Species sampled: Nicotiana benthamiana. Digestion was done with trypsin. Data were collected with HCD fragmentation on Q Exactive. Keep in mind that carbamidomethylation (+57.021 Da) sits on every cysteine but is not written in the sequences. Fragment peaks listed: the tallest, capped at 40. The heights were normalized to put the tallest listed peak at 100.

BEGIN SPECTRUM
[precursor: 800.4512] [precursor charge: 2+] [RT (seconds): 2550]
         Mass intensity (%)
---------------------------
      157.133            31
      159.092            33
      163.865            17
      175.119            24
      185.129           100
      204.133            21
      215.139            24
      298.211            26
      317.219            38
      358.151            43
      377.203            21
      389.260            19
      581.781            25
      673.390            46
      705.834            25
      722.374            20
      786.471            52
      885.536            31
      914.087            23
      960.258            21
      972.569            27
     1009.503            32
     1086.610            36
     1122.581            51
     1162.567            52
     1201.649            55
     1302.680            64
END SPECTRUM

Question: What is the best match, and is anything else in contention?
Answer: IALTDNSVIEQVLGK
Estimated confidence: near certain, 99%
Other candidates: nothing close

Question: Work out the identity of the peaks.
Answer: 185.129 [b2], 1302.680 [y12], 1201.649 [y11], 786.471 [y7], 673.390 [y6], 317.219 [y3], 1086.610 [y10], 157.133 [a2], 885.536 [y8], 972.569 [y9], 298.211 [b3], 215.139 [int(LT)], 204.133 [y2]

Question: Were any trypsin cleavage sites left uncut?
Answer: There are none.